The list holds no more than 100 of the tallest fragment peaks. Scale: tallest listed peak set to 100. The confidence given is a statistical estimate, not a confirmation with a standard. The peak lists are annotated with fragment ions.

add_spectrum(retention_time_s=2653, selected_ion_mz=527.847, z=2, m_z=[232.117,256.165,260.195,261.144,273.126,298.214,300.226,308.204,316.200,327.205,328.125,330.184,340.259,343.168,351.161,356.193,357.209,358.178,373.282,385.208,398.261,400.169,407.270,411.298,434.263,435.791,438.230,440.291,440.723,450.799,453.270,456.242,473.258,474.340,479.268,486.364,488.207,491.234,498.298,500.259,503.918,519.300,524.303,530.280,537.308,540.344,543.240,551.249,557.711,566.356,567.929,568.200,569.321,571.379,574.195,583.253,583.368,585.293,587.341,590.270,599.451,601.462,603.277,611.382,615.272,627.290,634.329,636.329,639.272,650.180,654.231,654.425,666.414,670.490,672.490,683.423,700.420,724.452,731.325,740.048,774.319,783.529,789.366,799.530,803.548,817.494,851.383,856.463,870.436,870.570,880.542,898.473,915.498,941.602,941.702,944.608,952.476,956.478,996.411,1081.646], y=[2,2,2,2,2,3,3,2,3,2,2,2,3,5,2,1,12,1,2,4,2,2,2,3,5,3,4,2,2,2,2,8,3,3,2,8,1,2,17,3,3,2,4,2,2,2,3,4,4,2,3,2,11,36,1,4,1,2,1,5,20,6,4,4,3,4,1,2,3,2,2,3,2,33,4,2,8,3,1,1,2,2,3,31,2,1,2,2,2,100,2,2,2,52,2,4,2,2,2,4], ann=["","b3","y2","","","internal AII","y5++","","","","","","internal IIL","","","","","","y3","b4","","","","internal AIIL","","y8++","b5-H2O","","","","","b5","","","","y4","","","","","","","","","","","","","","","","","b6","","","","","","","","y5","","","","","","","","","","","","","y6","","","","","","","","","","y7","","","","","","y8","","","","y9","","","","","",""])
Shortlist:
  IAAEAIILLK | 99%
Theoretical neutral mass: 1053.6798 Da; Bond coverage: 8 of 9; Source protein: Candidate beta-glycosidase Glycoside hydrolase family 3 (Fjoh_0775, A5FLV3); Protein positions: 364-373; Taxon: Flavobacterium johnsoniae; Measured neutral mass: 1053.679 Da

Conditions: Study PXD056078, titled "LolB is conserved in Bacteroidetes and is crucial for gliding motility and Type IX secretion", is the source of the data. Sample source (organism): Flavobacterium johnsoniae. The digesting enzyme was trypsin. Mass spectrometer: timsTOF Pro.